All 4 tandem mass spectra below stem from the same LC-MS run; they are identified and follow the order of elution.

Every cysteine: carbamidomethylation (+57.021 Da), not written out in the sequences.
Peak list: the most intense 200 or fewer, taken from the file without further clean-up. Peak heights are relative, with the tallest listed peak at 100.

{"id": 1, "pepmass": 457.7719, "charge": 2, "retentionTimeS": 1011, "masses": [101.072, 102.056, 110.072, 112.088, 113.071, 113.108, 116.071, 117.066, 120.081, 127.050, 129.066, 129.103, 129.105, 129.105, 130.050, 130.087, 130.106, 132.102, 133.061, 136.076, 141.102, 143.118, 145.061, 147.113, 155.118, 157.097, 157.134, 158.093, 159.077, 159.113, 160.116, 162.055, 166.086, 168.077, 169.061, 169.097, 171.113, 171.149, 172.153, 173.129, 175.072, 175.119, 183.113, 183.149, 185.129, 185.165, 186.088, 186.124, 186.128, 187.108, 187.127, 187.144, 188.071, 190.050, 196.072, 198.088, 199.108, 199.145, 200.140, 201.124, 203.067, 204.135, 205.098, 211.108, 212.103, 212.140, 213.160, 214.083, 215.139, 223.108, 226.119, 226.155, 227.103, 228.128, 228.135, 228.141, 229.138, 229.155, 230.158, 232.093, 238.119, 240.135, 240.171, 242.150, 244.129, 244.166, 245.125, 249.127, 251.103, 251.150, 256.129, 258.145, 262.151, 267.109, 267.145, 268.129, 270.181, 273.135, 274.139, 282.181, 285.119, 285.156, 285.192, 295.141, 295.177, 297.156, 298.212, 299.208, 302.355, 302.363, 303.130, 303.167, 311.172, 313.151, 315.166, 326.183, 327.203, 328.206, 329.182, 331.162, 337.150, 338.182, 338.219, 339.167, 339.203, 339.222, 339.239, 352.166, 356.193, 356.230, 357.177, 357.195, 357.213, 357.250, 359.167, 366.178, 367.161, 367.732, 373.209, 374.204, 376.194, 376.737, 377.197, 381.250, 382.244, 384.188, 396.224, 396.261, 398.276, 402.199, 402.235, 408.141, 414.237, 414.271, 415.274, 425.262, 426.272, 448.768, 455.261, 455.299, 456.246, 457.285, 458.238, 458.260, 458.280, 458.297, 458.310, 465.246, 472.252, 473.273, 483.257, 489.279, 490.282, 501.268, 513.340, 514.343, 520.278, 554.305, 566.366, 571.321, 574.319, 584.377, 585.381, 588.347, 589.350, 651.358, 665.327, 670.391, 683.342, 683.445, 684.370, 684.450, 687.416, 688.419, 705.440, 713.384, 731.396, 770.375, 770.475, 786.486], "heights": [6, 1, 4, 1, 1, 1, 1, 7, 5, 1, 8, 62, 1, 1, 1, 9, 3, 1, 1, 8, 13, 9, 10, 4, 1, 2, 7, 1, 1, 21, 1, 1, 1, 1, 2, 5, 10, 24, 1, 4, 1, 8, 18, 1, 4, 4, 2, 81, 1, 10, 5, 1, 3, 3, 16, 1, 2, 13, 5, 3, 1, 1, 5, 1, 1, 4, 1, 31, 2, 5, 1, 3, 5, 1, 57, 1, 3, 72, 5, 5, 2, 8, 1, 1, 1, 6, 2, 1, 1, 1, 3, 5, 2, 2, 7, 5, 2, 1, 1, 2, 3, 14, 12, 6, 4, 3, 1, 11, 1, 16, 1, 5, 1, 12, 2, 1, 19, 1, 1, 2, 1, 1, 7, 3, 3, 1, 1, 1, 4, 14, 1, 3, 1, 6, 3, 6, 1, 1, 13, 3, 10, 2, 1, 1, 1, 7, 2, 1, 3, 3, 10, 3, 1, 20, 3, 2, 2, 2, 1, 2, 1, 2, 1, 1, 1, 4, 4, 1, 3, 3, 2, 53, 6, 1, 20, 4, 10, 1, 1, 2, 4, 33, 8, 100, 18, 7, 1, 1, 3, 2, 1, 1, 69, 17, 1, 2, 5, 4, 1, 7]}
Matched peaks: 175.119 = y1; 262.151 = y2; 376.194 = y3; 489.279 = y4; 588.347 = y5; 687.416 = y6; 786.486 = y7; 129.066 = b2; 228.135 = b3; 327.203 = b4; 426.272 = b5; 158.093 = y1-NH3; 245.125 = y2-NH3; 359.167 = y3-NH3; 472.252 = y4-NH3; 571.321 = y5-NH3; 670.391 = y6-NH3; 101.072 = a2; 200.140 = a3; 299.208 = a4; 398.276 = a5; 448.768 = parent-H2O++; 270.181 = int(AVV); 297.156 = int(INS-H2O); 298.212 = int(VVV); 315.166 = int(INS); 414.237 = int(VINS); 112.088 = imm. R-NH3; 229.138 = b3 isotope; 328.206 = b4 isotope; 377.197 = y3 isotope; 490.282 = y4 isotope; 589.350 = y5 isotope; 688.419 = y6 isotope
Candidate: GAVVVINSR
Reliability: 0.90
Mods: none; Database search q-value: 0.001

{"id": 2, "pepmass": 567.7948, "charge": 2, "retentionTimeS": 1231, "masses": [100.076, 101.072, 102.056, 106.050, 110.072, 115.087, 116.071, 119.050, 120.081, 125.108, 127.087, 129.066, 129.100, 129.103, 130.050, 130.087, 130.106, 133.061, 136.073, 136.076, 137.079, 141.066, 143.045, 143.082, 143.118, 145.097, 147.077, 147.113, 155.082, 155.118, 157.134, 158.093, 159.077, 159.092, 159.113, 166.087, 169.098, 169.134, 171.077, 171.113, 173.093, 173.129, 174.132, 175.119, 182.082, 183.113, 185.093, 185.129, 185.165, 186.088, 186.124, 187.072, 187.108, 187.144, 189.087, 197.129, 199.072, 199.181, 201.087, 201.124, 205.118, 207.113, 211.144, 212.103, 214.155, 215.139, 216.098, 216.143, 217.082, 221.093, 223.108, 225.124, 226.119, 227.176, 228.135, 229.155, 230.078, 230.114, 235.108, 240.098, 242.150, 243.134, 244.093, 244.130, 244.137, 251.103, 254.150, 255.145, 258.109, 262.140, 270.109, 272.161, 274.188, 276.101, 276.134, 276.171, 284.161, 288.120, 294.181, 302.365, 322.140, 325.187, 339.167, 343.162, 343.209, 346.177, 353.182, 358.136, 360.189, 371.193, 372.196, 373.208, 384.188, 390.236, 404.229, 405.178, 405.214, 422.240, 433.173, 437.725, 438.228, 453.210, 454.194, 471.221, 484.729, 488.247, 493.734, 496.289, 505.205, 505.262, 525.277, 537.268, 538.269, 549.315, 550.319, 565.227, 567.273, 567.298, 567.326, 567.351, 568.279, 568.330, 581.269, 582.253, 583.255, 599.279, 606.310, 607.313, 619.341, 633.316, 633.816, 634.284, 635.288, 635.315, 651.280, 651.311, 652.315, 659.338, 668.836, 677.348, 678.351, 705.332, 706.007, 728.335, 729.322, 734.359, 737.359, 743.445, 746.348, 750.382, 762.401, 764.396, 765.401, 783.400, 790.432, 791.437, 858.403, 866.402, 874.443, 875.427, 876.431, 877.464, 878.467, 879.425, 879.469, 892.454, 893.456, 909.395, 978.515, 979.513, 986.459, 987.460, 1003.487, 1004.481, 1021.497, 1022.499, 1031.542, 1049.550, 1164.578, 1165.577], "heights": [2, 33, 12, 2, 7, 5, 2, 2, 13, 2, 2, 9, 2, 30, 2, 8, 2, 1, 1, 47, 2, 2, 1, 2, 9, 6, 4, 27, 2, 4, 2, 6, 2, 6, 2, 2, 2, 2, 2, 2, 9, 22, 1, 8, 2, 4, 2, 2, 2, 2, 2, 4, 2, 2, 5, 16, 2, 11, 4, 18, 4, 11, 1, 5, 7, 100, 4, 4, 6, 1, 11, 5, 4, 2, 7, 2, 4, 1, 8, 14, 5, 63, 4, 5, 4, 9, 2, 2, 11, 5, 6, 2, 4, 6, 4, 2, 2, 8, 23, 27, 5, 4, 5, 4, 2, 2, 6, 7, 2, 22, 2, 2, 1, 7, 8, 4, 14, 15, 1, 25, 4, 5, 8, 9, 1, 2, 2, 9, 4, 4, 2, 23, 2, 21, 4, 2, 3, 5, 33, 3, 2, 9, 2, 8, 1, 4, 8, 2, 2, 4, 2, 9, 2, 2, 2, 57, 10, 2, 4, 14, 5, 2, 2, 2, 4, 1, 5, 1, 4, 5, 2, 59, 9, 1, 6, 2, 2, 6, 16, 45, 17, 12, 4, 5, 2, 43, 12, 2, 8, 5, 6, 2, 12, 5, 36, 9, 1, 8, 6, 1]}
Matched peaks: 147.113 = y1; 294.181 = y2; 422.240 = y3; 537.268 = y4; 651.311 = y5; 764.396 = y6; 892.454 = y7; 1021.497 = y8; 243.134 = b2; 371.193 = b3; 129.103 = y1-H2O; 130.087 = y1-NH3; 276.171 = y2-H2O; 404.229 = y3-H2O; 405.214 = y3-NH3; 634.284 = y5-NH3; 874.443 = y7-H2O; 875.427 = y7-NH3; 437.725 = y7-H2O++; 1003.487 = y8-H2O; 225.124 = b2-H2O; 353.182 = b3-H2O; 215.139 = a2; 214.155 = int(QL-CO); 216.098 = int(DQ-CO); 228.135 = int(LN); 230.078 = int(ND); 230.114 = int(EQ-CO); 240.098 = int(EQ-H2O); 242.150 = int(QL); 244.093 = int(DQ); 258.109 = int(EQ); 276.134 = int(QF); 343.162 = int(LND); 358.136 = int(NDQ); 471.221 = int(QLND); 505.205 = int(NDQF); 101.072 = imm. Q; 102.056 = imm. E; 120.081 = imm. F; 130.106 = y1-H2O isotope; 216.143 = a2 isotope; 244.137 = b2 isotope; 372.196 = b3 isotope; 438.228 = y7-H2O++ isotope; 538.269 = y4 isotope; 635.288 = y5-NH3 isotope; 652.315 = y5 isotope; 765.401 = y6 isotope; 876.431 = y7-NH3 isotope; 893.456 = y7 isotope; 1004.481 = y8-H2O isotope; 1022.499 = y8 isotope
Candidate: IEQLNDQFK
Reliability: 0.99
Mods: none; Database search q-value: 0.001

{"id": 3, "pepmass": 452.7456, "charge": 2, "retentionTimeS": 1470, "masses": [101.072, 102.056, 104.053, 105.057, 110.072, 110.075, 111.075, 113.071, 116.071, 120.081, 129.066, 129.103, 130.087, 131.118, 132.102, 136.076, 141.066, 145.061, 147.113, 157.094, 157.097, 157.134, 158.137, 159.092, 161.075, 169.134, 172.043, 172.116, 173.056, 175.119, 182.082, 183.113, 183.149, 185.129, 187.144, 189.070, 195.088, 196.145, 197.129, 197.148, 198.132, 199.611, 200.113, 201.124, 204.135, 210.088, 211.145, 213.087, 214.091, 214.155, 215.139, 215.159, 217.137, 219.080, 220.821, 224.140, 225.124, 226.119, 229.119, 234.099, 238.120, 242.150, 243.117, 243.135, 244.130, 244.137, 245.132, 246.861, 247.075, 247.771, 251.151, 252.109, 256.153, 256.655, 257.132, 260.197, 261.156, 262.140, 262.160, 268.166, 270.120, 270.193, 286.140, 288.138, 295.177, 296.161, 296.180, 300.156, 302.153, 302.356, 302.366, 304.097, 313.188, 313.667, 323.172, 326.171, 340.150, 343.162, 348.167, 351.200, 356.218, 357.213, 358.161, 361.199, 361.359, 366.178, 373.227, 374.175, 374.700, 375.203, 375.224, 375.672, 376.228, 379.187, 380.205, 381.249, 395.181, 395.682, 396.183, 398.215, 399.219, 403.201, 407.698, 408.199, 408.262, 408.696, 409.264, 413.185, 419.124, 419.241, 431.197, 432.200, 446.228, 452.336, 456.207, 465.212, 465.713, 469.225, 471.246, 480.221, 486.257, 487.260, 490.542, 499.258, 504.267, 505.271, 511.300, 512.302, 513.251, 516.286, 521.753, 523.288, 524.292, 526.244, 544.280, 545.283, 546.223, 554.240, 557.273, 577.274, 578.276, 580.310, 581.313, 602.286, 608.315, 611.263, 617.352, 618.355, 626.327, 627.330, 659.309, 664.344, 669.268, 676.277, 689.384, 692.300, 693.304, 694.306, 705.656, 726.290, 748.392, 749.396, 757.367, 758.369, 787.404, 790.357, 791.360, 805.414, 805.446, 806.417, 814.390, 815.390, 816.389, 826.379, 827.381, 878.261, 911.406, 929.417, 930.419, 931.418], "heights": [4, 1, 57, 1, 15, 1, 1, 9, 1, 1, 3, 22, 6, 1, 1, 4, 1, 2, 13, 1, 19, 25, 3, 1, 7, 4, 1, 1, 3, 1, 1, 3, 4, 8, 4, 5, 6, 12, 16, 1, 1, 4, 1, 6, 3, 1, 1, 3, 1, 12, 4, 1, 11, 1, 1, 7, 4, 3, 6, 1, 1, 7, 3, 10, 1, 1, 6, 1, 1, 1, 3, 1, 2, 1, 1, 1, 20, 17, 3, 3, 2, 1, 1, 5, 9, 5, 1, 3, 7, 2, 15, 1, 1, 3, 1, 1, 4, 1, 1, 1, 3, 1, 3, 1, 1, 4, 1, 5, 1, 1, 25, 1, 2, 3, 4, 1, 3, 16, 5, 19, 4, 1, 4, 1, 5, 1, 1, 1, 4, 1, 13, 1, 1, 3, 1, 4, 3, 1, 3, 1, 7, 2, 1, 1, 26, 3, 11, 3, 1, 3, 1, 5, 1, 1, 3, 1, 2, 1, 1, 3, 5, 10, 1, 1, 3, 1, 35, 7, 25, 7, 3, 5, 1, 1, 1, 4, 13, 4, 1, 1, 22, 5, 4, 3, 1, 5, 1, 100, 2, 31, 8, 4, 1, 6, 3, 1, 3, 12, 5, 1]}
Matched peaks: 147.113 = y1; 262.140 = y2; 375.224 = y3; 504.267 = y4; 617.352 = y5; 748.392 = y6; 374.700 = y6++; 805.414 = y7; 157.097 = b2; 288.138 = b3; 130.087 = y1-NH3; 244.130 = y2-H2O; 357.213 = y3-H2O; 486.257 = y4-H2O; 787.404 = y7-H2O; 129.103 = a2; 161.075 = int(GM-CO); 189.070 = int(GM); 201.124 = int(LD-CO); 215.139 = int(IE-CO); 217.137 = int(MI-CO); 225.124 = int(IE-H2O); 229.119 = int(LD); 243.135 = int(IE); 245.132 = int(MI); 302.153 = int(GMI); 340.150 = int(ELD-H2O); 356.218 = int(IEL); 358.161 = int(ELD); 374.175 = int(MIE); 431.197 = int(GMIE); 471.246 = int(IELD); 487.260 = int(MIEL); 102.056 = imm. E; 104.053 = imm. M; 105.057 = imm. M isotope; 244.137 = int(IE) isotope; 375.203 = y6++ isotope; 376.228 = y3 isotope; 432.200 = int(GMIE) isotope; 505.271 = y4 isotope; 618.355 = y5 isotope; 749.396 = y6 isotope; 806.417 = y7 isotope
Candidate: VGMIELDK
Reliability: 0.99
Mods: none; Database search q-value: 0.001

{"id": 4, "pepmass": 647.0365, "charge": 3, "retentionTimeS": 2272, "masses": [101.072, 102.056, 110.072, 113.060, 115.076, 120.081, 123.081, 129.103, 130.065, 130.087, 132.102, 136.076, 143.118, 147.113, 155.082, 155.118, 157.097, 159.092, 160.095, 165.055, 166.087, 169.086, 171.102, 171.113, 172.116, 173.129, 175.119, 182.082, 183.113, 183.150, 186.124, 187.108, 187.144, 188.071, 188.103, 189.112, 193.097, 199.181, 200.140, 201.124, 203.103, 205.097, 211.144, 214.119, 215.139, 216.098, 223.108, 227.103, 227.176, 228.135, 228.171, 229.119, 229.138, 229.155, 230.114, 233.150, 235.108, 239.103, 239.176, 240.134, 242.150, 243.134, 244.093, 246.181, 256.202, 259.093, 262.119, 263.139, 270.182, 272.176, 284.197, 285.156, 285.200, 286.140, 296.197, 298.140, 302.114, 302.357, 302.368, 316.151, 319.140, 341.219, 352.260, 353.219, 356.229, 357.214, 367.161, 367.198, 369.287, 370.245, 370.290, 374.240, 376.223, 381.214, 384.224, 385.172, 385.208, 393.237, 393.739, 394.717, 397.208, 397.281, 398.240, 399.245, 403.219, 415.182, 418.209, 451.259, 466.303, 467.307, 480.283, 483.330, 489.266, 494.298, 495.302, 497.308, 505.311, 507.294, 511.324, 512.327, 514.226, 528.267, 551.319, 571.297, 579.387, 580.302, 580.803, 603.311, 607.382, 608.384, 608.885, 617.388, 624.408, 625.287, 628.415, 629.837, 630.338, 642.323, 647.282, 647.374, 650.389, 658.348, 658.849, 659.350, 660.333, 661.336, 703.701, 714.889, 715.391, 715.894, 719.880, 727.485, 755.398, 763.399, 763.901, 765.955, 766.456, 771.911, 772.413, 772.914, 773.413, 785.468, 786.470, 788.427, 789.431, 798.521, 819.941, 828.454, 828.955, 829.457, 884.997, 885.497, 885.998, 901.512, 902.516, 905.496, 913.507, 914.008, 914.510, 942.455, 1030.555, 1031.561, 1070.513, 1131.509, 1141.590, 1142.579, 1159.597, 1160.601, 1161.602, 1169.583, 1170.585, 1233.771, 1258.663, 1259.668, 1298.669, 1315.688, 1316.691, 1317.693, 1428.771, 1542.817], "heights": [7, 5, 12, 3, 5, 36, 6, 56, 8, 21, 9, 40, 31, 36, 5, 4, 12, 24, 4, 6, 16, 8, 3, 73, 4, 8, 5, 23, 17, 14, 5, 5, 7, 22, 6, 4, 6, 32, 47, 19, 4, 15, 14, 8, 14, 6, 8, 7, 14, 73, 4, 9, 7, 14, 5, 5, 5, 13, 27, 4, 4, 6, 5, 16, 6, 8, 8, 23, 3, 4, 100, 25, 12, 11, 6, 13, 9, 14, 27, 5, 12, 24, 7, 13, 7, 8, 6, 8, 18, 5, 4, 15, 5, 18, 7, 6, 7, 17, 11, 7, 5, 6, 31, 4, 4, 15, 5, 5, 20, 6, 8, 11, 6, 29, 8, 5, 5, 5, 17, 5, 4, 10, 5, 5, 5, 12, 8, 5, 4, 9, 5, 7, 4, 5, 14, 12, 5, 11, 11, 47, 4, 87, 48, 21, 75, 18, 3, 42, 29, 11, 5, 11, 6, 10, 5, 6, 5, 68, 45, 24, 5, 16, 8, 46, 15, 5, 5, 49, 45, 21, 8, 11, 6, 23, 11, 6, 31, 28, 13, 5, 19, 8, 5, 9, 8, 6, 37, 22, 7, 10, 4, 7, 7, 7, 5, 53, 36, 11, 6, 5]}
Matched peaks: 147.113 = y1; 246.181 = y2; 374.240 = y3; 489.266 = y4; 603.311 = y5; 660.333 = y6; 788.427 = y7; 394.717 = y7++; 901.512 = y8; 451.259 = y8++; 1030.555 = y9; 1159.597 = y10; 580.302 = y10++; 1258.663 = y11; 629.837 = y11++; 1315.688 = y12; 658.348 = y12++; 1428.771 = y13; 714.889 = y13++; 1542.817 = y14; 771.911 = y14++; 828.454 = y15++; 884.997 = y16++; 913.507 = y17++; 171.113 = b2; 284.197 = b3; 397.281 = b4; 511.324 = b5; 624.408 = b6; 129.103 = y1-H2O; 130.087 = y1-NH3; 228.171 = y2-H2O; 229.155 = y2-NH3; 356.229 = y3-H2O; 357.214 = y3-NH3; 642.323 = y6-H2O; 1141.590 = y10-H2O; 1142.579 = y10-NH3; 571.297 = y10-H2O++; 1298.669 = y12-NH3; 763.399 = y14-NH3++; 819.941 = y15-NH3++; 494.298 = b5-NH3; 607.382 = b6-NH3; 143.118 = a2; 256.202 = a3; 369.287 = a4; 483.330 = a5; 157.097 = int(GV); 186.124 = int(KG); 199.181 = int(LL-CO); 200.140 = int(LN-CO); 201.124 = int(VE-CO); 215.139 = int(EI-CO); 216.098 = int(DQ-CO); 227.176 = int(LL); 228.135 = int(LN); 229.119 = int(VE); 243.134 = int(EI); 244.093 = int(DQ); 259.093 = int(EE); 270.182 = int(IGV); 285.156 = int(NIG); 286.140 = int(GVE); 341.219 = int(LLN); 384.224 = int(NIGV); 398.240 = int(GLLN); 415.182 = int(GVEE); 101.072 = imm. Q; 102.056 = imm. E; 172.116 = b2 isotope; 229.138 = int(LN) isotope; 285.200 = b3 isotope; 370.290 = a4 isotope; 399.245 = int(GLLN) isotope; 495.302 = b5-NH3 isotope; 512.327 = b5 isotope; 580.803 = y10++ isotope; 630.338 = y11++ isotope; 658.849 = y12++ isotope; 659.350 = y12++ 2nd isotope; 661.336 = y6 isotope; 715.391 = y13++ isotope; 715.894 = y13++ 2nd isotope; 763.901 = y14-NH3++ isotope; 772.413 = y14++ isotope; 772.914 = y14++ 2nd isotope; 773.413 = y14++ 3rd isotope; 789.431 = y7 isotope; 828.955 = y15++ isotope; 829.457 = y15++ 2nd isotope; 885.497 = y16++ isotope; 885.998 = y16++ 2nd isotope; 902.516 = y8 isotope; 914.008 = y17++ isotope; 914.510 = y17++ 2nd isotope; 1031.561 = y9 isotope; 1160.601 = y10 isotope; 1161.602 = y10 2nd isotope; 1259.668 = y11 isotope; 1316.691 = y12 isotope; 1317.693 = y12 2nd isotope
Candidate: IGLLNIGVEEIKGNDQVK
Reliability: 0.99
Mods: none; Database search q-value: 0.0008

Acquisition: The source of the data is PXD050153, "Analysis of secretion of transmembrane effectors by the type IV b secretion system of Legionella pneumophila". Organism(s): Legionella pneumophila. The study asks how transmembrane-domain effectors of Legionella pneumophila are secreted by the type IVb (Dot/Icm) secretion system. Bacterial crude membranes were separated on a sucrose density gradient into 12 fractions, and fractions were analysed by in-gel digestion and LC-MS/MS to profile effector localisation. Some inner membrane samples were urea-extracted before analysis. Proteolytic enzyme: trypsin. MS/MS on Q Exactive, fragmentation by HCD.